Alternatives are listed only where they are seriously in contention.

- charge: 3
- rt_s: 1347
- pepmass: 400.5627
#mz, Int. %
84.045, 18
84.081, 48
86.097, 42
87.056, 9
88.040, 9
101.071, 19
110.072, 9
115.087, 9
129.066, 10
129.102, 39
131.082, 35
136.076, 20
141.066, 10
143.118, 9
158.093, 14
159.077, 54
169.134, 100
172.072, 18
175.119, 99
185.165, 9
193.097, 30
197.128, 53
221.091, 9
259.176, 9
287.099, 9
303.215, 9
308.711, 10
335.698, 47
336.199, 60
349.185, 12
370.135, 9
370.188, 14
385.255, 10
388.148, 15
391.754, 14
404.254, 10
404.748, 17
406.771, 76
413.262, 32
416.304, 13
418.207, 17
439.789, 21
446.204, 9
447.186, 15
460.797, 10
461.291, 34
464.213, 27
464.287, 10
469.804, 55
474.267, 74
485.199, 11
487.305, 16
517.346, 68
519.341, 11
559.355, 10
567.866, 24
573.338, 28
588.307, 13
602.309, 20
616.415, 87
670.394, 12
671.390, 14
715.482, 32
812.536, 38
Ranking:
#1 TGNDPVVTLKR, 99%
PTMs: none
Molecular formula: C51H90N16O17
Calculated mass: 1198.6670 Da
Error: -0.6 ppm
Matched intensity: 41%
Assigned peaks: {"y_1": 175.119, "y_2": 303.215, "y_4": 517.346, "y_4++": 259.176, "y_5": 616.415, "y_5++": 308.711, "y_6": 715.482, "y_7": 812.536, "y_7++": 406.771, "y_8++": 464.287, "b_2": 159.077, "b_4": 388.148, "b_5": 485.199, "y_1-NH3": 158.093, "b_2-H2O": 141.066, "b_4-H2O": 370.135, "a_2": 131.082, "internal GND": 287.099, "immonium K-NH3": 84.081, "immonium L/I": 86.097, "immonium N": 87.056, "immonium D": 88.040}

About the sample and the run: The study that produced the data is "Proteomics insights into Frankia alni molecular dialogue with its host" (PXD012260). The sample derives from Frankia alni ACN14a. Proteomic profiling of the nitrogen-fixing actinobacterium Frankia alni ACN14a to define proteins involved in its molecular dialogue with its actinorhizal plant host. The digesting enzyme was trypsin. Mass spectrometer used: Q Exactive.